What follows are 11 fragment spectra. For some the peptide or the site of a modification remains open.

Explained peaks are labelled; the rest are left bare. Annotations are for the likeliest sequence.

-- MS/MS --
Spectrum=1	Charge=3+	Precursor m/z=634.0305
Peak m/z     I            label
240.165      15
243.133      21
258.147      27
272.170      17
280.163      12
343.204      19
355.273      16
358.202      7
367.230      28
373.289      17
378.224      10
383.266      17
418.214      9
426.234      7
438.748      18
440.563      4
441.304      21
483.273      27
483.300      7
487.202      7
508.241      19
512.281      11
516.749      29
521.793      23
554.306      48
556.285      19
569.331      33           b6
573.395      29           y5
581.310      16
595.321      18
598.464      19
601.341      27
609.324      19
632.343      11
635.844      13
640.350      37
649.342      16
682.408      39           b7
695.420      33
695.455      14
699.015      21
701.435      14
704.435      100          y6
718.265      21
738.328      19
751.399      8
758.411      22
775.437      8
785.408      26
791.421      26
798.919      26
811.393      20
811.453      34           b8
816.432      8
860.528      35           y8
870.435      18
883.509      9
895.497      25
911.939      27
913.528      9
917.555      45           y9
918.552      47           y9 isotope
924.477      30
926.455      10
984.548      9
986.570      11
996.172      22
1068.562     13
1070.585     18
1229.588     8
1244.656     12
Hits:
- TPLSLGIETAGGVMTVLIK | 0.90
Calculated monoisotopic mass: 1899.0751 Da
Order not shown by the fragments: T1-G6, T9-A10, G12-V13, T15-K19

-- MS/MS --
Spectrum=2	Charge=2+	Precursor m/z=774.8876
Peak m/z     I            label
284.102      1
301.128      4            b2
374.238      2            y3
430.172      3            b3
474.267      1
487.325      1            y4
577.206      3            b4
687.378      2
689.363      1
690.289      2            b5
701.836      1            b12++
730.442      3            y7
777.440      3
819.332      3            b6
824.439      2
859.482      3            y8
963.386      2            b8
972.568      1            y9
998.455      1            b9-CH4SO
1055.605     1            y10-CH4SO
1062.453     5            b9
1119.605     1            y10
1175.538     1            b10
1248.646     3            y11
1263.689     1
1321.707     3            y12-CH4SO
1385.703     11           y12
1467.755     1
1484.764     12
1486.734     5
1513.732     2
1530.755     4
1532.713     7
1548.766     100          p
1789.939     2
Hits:
- YHEM[Oxidation]IESGVINLK | 0.99
Calculated monoisotopic mass: 1547.7654 Da
Order not shown by the fragments: S7-G8, N11-L12

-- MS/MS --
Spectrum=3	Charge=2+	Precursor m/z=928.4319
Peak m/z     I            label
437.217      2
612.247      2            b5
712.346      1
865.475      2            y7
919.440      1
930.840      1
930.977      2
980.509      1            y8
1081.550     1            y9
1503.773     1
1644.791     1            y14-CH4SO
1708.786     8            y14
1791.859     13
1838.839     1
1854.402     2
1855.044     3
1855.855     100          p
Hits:
- FPGYM[Oxidation]YTDLATIYER | 0.90
Calculated monoisotopic mass: 1854.8498 Da
Order not shown by the fragments: P2-M5, L9-R15

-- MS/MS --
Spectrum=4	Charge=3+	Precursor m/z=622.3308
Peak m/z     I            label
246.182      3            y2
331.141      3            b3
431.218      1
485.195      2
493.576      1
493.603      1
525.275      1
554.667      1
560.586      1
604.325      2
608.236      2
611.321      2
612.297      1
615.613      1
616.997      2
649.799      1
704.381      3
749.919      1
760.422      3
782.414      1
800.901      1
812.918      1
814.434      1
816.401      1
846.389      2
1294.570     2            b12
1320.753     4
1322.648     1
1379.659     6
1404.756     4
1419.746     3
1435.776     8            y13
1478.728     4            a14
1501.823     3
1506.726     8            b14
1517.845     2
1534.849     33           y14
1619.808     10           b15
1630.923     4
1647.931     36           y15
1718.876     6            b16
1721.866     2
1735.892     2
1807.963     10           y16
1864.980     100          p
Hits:
- GC[Carbamidomethyl]IVDANLSVLNLVIVK with a calcium ion in place of two protons (+37.947 Da) (unlocalised) | 0.85
- something else | 0.15

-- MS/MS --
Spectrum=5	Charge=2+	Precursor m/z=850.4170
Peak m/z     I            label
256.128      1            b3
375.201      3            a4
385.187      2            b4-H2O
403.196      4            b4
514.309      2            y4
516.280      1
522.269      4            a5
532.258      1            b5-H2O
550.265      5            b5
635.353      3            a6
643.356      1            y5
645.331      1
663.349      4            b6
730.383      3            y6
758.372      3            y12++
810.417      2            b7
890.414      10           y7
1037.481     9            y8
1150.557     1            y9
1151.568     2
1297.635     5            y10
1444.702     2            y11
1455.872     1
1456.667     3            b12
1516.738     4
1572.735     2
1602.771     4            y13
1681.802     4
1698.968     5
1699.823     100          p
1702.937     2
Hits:
- PSAFFLFC[Carbamidomethyl]SENRPK | 0.99
Calculated monoisotopic mass: 1698.8188 Da
Order not shown by the fragments: N11-R12, P13-K14

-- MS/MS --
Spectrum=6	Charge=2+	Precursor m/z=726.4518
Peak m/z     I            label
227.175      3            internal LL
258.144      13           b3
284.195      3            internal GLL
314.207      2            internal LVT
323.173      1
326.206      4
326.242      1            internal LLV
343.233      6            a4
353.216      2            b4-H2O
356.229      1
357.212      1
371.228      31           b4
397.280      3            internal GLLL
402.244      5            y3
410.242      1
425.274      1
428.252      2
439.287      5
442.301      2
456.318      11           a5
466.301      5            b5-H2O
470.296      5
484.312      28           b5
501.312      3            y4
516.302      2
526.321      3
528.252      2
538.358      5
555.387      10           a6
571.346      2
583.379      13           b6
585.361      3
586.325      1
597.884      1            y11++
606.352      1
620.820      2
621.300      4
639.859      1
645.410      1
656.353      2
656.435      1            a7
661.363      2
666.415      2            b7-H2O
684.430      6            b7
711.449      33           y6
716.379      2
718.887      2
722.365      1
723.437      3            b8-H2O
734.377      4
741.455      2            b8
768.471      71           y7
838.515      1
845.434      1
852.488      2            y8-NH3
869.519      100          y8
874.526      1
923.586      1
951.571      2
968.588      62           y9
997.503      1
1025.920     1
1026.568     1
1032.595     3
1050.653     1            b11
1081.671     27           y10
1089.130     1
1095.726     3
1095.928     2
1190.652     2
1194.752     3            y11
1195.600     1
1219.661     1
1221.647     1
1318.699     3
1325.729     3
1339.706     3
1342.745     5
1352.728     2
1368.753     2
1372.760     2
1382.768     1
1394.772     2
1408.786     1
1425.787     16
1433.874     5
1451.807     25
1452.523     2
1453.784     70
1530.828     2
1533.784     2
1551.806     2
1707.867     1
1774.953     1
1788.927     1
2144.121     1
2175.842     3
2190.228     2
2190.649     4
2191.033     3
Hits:
- SGLLLVTGPLVINR | 0.99
Calculated monoisotopic mass: 1450.8871 Da
Order not shown by the fragments: S1-L3, P9-L10, I12-R14

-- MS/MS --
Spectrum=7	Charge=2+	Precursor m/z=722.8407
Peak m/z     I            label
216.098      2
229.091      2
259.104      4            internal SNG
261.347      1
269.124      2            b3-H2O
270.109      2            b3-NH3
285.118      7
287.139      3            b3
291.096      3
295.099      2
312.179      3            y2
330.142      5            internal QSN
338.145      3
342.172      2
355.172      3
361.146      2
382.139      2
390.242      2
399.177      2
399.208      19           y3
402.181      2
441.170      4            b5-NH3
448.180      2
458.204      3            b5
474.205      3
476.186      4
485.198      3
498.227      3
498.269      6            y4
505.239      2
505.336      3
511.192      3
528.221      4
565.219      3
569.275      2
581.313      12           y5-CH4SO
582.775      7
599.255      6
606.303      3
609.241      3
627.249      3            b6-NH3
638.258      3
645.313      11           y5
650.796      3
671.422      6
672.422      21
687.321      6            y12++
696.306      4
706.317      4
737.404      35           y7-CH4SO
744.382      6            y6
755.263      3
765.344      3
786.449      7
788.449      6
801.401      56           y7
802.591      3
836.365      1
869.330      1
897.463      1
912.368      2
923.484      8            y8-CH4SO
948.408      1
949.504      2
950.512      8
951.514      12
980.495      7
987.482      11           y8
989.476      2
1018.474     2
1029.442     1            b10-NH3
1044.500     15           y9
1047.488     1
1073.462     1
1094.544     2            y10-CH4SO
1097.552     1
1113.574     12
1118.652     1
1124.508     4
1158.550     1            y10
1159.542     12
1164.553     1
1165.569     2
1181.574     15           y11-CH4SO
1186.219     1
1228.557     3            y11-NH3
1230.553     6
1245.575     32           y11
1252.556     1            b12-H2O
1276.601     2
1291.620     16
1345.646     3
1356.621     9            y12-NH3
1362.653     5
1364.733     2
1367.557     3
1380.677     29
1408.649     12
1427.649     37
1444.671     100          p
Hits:
- AQSNGWGVM[Oxidation]VSHR | 0.99
Calculated monoisotopic mass: 1443.6677 Da
Order not shown by the fragments: H12-R13

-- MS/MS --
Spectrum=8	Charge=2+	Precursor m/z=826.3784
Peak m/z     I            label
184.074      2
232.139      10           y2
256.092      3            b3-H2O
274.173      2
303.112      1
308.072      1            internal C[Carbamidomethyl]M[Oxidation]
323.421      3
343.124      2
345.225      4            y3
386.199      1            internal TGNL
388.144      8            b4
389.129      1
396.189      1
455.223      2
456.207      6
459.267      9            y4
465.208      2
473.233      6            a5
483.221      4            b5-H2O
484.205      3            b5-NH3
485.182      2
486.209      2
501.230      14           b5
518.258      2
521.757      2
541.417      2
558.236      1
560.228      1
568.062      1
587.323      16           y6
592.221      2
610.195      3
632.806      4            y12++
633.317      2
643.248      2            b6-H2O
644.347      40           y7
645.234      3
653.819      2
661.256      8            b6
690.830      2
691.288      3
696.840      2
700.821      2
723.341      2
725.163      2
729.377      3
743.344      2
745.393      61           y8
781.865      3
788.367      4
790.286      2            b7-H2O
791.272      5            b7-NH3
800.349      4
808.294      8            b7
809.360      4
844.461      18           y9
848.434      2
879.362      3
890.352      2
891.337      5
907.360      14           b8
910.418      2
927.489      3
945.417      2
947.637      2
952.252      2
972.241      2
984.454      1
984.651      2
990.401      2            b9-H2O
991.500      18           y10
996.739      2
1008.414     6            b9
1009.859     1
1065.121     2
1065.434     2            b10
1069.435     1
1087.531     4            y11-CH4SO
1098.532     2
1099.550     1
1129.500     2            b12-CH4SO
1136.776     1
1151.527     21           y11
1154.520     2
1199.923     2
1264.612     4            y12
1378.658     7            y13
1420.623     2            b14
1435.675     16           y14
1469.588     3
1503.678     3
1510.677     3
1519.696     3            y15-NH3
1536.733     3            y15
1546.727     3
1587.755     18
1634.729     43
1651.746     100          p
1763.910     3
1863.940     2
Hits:
- DTGNLC[Carbamidomethyl]M[Oxidation]VTGGANLGR | 0.99
Calculated monoisotopic mass: 1650.7454 Da
Order not shown by the fragments: G11-A12, G15-R16

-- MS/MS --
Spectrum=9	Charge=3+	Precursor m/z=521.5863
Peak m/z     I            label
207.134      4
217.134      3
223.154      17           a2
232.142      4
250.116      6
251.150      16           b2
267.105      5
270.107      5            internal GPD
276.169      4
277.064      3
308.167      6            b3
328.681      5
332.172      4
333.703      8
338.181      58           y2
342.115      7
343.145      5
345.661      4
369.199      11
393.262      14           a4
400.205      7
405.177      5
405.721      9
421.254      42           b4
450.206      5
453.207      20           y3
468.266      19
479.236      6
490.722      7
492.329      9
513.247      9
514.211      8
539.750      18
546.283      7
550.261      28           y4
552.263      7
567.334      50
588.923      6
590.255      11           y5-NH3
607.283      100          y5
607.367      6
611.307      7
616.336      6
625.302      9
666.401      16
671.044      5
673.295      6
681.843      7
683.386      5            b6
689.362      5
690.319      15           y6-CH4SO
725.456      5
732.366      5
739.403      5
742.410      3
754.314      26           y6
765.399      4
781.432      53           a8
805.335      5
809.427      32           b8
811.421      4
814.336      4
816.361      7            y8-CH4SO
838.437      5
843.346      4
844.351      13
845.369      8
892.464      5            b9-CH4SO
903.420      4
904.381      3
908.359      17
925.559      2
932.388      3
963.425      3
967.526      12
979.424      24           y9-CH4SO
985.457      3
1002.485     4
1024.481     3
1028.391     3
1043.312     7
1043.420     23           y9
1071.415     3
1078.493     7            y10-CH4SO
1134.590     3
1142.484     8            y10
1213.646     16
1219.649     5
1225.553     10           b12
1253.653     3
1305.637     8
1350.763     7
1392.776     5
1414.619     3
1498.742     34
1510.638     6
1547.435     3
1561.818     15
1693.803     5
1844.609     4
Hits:
- HIGLVYS[Dehydrated]GM[Oxidation]GPDYR | 0.90
Calculated monoisotopic mass: 1561.7347 Da
Order not shown by the fragments: H1-I2, S7-G8, Y13-R14

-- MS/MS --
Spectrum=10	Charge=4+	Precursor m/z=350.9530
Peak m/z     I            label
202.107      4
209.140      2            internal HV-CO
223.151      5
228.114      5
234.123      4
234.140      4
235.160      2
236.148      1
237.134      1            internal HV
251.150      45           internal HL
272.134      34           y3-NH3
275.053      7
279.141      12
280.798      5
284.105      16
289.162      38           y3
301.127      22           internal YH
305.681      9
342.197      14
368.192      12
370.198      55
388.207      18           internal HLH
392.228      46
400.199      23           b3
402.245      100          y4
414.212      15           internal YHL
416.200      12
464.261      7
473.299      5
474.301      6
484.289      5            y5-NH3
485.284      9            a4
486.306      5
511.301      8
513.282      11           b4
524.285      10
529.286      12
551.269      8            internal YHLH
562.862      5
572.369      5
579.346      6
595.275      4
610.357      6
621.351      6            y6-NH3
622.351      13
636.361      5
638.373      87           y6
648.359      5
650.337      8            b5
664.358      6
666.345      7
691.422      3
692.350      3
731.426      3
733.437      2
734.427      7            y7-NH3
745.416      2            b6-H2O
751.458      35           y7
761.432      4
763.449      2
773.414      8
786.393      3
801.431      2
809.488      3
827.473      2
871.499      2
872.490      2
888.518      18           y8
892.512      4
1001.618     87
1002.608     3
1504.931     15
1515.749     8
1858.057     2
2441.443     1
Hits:
- VYHLHIHVLGGR | 0.50
- VYHIHLHVLGGR | 0.50
These differ only by I and L, which have the same mass.

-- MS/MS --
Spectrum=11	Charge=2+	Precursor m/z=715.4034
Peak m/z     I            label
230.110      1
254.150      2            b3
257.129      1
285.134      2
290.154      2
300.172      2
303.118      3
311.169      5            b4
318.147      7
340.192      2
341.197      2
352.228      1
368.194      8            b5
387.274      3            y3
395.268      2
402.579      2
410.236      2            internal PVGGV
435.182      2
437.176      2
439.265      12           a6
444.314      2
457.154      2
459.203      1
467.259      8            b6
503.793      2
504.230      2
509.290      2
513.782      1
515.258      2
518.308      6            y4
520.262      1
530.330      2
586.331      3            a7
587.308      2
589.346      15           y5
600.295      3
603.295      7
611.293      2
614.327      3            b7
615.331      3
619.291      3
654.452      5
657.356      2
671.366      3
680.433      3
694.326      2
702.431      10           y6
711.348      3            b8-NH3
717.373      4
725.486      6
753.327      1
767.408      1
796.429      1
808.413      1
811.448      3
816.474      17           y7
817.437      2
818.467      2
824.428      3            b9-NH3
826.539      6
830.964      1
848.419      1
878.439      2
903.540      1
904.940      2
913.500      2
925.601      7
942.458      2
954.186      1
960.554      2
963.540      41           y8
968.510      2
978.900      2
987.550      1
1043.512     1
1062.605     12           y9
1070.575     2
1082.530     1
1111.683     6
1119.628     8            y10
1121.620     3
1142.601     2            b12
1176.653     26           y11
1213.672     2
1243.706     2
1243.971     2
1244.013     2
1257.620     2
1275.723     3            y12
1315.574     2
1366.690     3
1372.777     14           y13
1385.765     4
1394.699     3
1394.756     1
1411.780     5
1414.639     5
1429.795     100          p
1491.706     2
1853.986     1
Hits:
- GPVGGVFNLAMVLR | 0.99
Calculated monoisotopic mass: 1428.7911 Da
Order not shown by the fragments: L13-R14

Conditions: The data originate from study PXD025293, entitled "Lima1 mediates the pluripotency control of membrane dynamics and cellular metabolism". The sample originates from Mus musculus. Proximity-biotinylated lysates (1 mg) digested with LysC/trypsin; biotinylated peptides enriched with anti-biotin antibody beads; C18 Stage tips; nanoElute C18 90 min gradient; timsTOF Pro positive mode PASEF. Digestion of the proteins employed trypsin. Instrument: timsTOF Pro. Peaks come from MaxQuant's processed lists, in which most multiply charged fragments are given as 1+.